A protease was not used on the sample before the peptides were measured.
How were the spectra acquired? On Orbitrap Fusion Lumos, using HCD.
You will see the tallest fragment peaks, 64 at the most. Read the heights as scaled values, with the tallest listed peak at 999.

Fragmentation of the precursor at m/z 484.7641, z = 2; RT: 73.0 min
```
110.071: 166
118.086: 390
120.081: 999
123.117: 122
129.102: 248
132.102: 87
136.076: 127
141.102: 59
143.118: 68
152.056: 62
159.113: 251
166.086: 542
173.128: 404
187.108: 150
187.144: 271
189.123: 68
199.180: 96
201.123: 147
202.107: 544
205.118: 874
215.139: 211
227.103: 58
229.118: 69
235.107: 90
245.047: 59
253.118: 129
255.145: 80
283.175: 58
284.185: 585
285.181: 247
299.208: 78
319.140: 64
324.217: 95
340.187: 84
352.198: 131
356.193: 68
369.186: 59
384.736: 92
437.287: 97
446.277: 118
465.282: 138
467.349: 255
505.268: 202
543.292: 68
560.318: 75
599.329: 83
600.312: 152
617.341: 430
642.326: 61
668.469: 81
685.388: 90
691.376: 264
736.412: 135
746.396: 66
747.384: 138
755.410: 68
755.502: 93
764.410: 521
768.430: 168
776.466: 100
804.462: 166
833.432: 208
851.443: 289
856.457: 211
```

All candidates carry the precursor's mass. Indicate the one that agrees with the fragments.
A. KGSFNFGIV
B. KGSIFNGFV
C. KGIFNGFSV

Option: C; peptide: KGIFNGFSV.

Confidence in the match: confident, 99%
Fragment assignments: 120.081 imm(F), 205.118 y2, 764.410 b7, 617.341 b6, 118.086 y1, 851.443 b8, 833.432 b8-H2O, 600.312 b6-NH3, 187.108 y2-H2O, 747.384 b7-NH3, 736.412 a7, 446.277 b4, 599.329 b6-H2O, 299.208 b3, 560.318 b5, 543.292 b5-NH3, 746.396 b7-H2O, 319.140 internal FNG